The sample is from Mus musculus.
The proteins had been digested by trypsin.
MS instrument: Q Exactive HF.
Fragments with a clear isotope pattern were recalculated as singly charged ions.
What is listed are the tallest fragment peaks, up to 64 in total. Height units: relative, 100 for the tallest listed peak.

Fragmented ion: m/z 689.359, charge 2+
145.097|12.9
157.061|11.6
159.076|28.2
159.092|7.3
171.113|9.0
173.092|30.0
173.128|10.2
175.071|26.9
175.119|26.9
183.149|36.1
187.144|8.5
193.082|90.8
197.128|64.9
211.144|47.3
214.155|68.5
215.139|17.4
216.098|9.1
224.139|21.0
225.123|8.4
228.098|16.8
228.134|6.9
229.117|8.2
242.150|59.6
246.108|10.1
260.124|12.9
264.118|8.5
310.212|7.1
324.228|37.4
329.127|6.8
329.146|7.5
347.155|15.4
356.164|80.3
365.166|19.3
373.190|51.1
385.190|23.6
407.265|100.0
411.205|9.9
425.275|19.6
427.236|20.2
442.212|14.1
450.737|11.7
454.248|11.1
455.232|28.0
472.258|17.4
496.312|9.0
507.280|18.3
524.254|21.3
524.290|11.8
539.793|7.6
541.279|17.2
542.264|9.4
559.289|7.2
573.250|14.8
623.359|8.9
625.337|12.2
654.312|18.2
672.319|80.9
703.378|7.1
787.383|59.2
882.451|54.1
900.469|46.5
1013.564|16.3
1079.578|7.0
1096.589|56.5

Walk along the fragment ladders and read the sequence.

The 2+ precursor at m/z 689.359 corresponds to a neutral mass of 1376.703 Da.

y series read C-terminus first; origin at water plus a proton (19.018):
y2 193.082: +174.064 = a gap (could be A + C, or S + S, in either order)
y3 264.118: +71.036 = A
y4 365.166: +101.048 = T
MH+ exceeds the last y ion by 1012.54, corresponding to a gap that this step does not resolve

b series, read from the N-terminus, starting from a proton (1.007):
b2 242.150: +241.143 = a gap (could be L/I + Q, in either order)
b3 373.190: +131.040 = M
b4 472.258: +99.068 = V
b5 559.289: +87.031 = S
b7 787.383: +228.094 = a gap (could be D + L/I, or E + V, or M + P, or N + N, in either order)
b8 900.469: +113.086 = L/I

From b 900.469, y 365.166 and the neutral mass: 113.08 = L/I

The steps fix [241.143 Da]MVS[228.094 Da]LLTA[174.064 Da], where a mass stands for residues that they leave open. Leu and Ile weigh the same, so both are written L.

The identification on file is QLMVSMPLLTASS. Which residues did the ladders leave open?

241.143 = QL (calculated 241.143)
228.094 = MP (calculated 228.093)
174.064 = SS (calculated 174.064)
The peptide's calculated mass is 1376.704 Da.

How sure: near certain
Interpreted peaks: 193.082 (y(2)); 672.319 (b(6)-H2O); 356.164 (b(3)-NH3); 214.155 (a(2)); 197.128 (LT-H2O internal); 242.150 (b(2)); 787.383 (b(7)); 1096.589 (b(10)-H2O); 882.451 (b(8)-H2O); 373.190 (b(3)); 211.144 (PL internal); 900.469 (b(8)); 324.228 (PLL internal); 183.149 (PL-CO internal); 173.092 (TA internal); 159.076 (AS internal); 455.232 (b(4)-NH3); 175.071 (y(2)-H2O); 224.139 (b(2)-H2O); 425.275 (PLLT internal); 365.166 (y(4)); 215.139 (LT internal); 472.258 (b(4)); 541.279 (b(5)-H2O); 347.155 (y(4)-H2O); 260.124 (TAS internal); 145.097 (TA-CO internal); 454.248 (b(4)-H2O); 246.108 (y(3)-H2O); 542.264 (b(5)-NH3); 496.312 (PLLTA internal); 264.118 (y(3)); 187.144 (LT-CO internal); 225.123 (b(2)-NH3); 559.289 (b(5))